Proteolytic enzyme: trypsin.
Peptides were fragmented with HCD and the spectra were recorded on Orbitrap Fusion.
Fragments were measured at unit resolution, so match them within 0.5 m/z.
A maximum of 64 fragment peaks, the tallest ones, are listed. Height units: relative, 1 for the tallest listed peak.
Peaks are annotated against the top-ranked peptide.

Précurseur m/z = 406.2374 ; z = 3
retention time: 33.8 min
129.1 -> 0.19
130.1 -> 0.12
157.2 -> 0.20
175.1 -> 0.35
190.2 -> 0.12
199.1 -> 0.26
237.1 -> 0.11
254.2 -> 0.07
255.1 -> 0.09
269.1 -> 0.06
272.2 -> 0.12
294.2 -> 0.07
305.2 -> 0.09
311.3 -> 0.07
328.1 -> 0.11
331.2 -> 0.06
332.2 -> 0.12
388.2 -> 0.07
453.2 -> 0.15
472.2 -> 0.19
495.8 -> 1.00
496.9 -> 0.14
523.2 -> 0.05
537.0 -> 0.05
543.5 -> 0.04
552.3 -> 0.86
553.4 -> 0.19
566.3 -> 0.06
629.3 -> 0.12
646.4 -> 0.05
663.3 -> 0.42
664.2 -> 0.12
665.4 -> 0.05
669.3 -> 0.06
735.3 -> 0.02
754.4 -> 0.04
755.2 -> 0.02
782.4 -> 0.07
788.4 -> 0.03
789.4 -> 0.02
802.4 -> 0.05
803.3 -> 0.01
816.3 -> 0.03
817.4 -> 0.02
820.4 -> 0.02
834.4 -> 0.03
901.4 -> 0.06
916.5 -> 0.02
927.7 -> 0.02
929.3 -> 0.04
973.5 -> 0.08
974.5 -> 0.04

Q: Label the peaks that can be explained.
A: y1 175.1; y3 453.2; y4 566.3; y5 663.3; y5^2 332.2; y8^2 495.8; y9^2 552.3; y1-H2O 157.2; y2-NH3 305.2; y6-NH3 802.4; y7-NH3 916.5; y8-NH3 973.5; a2 199.1; y5 13C 664.2; y6-NH3 13C 803.3; y8-NH3 13C 974.5

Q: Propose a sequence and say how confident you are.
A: ILGNRPIMFR (confidence 99%)

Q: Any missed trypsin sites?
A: Count: 0.

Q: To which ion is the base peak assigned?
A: The annotation at m/z 495.8 is y8^2, which stands for the last 8 residues (GNRPIMFR), charge 2+.

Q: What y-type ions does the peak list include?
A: y1, y3, y4, y5, y8 and y9.